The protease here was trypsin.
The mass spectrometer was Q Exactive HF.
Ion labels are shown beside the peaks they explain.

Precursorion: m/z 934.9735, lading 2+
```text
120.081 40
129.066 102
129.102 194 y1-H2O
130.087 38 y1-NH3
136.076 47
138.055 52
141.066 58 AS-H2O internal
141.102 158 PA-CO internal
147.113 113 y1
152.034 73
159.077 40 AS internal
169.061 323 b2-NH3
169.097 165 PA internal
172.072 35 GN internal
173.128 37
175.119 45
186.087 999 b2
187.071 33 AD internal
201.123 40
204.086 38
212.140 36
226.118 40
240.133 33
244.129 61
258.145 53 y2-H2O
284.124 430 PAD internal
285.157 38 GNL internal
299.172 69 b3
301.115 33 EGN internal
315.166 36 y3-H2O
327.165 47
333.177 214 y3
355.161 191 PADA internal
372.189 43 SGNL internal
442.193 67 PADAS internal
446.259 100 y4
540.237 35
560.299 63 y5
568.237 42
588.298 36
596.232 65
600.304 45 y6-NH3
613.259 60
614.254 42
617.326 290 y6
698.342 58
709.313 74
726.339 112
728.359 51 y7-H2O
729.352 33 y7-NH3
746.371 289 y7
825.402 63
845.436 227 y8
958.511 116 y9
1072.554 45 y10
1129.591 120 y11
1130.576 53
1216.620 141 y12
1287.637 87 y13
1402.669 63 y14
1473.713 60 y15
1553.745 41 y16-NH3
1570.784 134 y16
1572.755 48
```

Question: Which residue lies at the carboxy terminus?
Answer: K, that is, lysine.

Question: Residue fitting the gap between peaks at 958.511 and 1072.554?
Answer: Taking the difference yields 114.043, in agreement with asparagine (N), residue mass 114.043.

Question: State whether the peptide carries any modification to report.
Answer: Nope.

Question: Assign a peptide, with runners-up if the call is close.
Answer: GQIPADASGNLVEGNIGEK
ID confidence: 0.99

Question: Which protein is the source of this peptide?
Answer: L-PSP endoribonuclease family protein (Hmf1), putative (IFM46972_08574, A0A8H3P8S9, Aspergillus udagawae), residues 80 to 98; number of other genes with the same peptide: 2.

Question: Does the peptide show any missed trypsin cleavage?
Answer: No.

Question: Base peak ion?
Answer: m/z 186.087 = b2; the first 2 residues (GQ), charge 1+.

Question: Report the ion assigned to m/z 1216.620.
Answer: The ion y12 gives the peak at m/z 1216.620; it corresponds to the last 12 residues (SGNLVEGNIGEK), charge 1+.